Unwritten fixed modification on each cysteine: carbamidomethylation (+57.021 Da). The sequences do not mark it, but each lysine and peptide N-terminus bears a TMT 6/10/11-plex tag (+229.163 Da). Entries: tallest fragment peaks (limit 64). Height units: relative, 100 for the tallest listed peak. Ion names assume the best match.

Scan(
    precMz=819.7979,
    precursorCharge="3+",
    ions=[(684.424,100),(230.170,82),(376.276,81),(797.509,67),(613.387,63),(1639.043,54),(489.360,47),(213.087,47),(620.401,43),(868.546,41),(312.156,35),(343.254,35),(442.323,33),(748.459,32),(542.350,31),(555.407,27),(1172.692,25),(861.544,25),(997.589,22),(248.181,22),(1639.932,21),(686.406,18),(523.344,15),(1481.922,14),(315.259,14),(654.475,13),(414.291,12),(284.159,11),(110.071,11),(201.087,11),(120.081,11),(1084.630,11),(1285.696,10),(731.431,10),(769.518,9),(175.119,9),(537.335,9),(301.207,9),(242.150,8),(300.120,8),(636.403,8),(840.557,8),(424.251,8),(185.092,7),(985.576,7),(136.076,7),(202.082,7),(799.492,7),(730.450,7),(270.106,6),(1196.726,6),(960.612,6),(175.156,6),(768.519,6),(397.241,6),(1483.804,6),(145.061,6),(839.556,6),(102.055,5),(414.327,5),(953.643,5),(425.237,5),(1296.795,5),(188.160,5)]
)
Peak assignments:
102.055	immonium E
145.061	internal-SG
185.092	internal-SP
201.087	internal-AE
202.082	internal-SGG
213.087	internal-PD
230.170	intact tag
242.150	internal-LQ
300.120	internal-SPD
301.207	b1
312.156	internal-PDV
376.276	y1
414.291	b2
425.237	internal-PDVL
489.360	y2
542.350	b3
613.387	b4
620.401	y3
684.424	b5
730.450	y4-H2O
731.431	y4-NH3
748.459	y4
769.518	a6
797.509	b6
861.544	y5
868.546	b7
960.612	y6
997.589	b8
1084.630	b9
1172.692	y8
1285.696	b12
Ranking:
- ALQAALAESGGSPDVLQMLK (confidence 99%)
Formula: C102[13C]8H187N25[15N]2O33S
Intensity explained: 67%
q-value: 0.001
Protein: Tumor necrosis factor receptor type 1-associated DEATH domain protein (TRADD, Q15628)
Protein positions: 44-63
Neutral mass: 2456.372 Da
Residues whose order the peaks leave open: G10-S12, P13-D14

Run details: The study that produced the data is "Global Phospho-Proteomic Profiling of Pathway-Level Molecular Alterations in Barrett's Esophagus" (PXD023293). The sample derives from Homo sapiens. Pilot study mapping proteome and phosphoproteome changes in Barrett's esophagus lesions versus paired adjacent normal squamous tissue and biopsies from non-Barrett's patients. Two cohorts of ten biopsies each (discovery, deeply fractionated; validation, shallow) were TMT-multiplexed, with phosphopeptide enrichment. Recorded for this sample: material: esophageal biopsy; multiplexed: Barrett's esophagus, paired adjacent normal and non-Barrett's control biopsies. Cleavage enzyme: trypsin. MS used: Q Exactive HF-X. Charge deconvolution was applied to those fragments whose charge was readable.